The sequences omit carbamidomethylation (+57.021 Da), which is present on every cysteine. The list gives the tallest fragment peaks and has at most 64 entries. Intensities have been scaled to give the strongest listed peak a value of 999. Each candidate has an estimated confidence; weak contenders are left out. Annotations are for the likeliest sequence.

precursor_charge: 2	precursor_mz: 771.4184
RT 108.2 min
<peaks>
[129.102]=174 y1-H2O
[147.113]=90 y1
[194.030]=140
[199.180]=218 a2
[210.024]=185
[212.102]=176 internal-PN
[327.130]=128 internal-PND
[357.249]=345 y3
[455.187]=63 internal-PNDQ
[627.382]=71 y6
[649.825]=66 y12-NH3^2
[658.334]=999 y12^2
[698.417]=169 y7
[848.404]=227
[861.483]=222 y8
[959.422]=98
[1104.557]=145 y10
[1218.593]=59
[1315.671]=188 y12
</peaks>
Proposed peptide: LLPNDQYAAAQPIK
How sure: very strong
Modified residues: none; Formula: C70H112N18O21; Theoretical neutral mass: 1540.8249 Da; Precursor mass error: -1.7 ppm; Share of listed intensity explained: 81%; Backbone bonds with an ion: 7 of 13; From protein: ABC transporter, periplasmic binding protein (PP_1726, Q88M48); Residues: 316-329; Observed mass: 1540.822 Da; Residues the ladder does not order: P3-N4, D5-Q6, A9-Q11, P12-I13

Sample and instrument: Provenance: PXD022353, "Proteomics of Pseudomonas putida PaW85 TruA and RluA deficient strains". In terms of species, the sample is from Pseudomonas putida KT2440. Sample details: strain: PaW85 (KT2440 isogenic); material: whole cells; genotype: wild type; medium: M9 glucose + casamino acids; time: mid-log phase. Proteins were cut into peptides with trypsin. The instrument was LTQ Orbitrap XL.